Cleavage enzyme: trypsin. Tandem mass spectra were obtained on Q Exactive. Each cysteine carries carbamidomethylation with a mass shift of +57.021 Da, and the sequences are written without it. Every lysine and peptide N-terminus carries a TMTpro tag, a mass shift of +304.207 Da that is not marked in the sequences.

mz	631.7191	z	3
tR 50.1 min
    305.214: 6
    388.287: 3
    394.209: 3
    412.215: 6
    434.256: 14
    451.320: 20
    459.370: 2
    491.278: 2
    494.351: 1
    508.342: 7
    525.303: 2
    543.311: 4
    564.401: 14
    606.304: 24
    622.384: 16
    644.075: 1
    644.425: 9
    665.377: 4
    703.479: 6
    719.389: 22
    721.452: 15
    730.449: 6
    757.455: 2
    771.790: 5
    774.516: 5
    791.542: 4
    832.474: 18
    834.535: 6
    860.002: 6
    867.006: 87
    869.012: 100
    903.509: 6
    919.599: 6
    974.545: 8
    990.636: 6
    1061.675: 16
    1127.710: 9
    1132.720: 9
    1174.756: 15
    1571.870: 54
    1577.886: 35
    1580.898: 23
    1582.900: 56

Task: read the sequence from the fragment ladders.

The 3+ precursor ion, m/z 631.7191, has neutral mass 1892.135 Da.

y ladder from the C-terminus, baseline water + proton = 19.018:
y1 451.320: +432.302 = K(+304.21)
y2 564.401: +113.081 = L/I
y4 791.542: +227.141 = a gap (could be A + R, or L/I + N, or Q + V, in either order)
y5 919.599: +128.057 = Q
y6 990.636: +71.037 = A
y7 1061.675: +71.039 = A
y8 1174.756: +113.081 = L/I
The last y ion falls 718.39 short of MH+, which corresponds to a stretch of undetermined residues

b fragments, read from the N-terminus, starting with one proton (1.007):
b1 434.256: +433.249 = E with the terminal +304.21
b2 491.278: +57.022 = G
b3 606.304: +115.026 = D
b4 719.389: +113.085 = L/I
b5 832.474: +113.085 = L/I
b6 903.509: +71.035 = A
b7 974.545: +71.036 = A

Partial sequence: EGDLLAAQ(227.141 Da)LK. Read L as L or I.

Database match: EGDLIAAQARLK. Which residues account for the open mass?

AR weighs 227.138, for the gap of 227.141.
Its calculated mass is 1892.134 Da, and the precursor gives 1892.135.

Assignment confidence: confident
Fragment annotation:
451.320  y1 +K
564.401  y2 +L
791.542  y4 +AR
919.599  y5 +Q
990.636  y6 +A
1061.675  y7 +A
1174.756  y8 +I
644.425  y9++ +L
730.449  y11++ +GD
434.256  b1 +E
491.278  b2 +G
606.304  b3 +D
719.389  b4 +L
832.474  b5 +I
903.509  b6 +A
974.545  b7 +A
665.377  b10++ +QAR
703.479  y3-NH3
774.516  y4-NH3
305.214  cleaved tag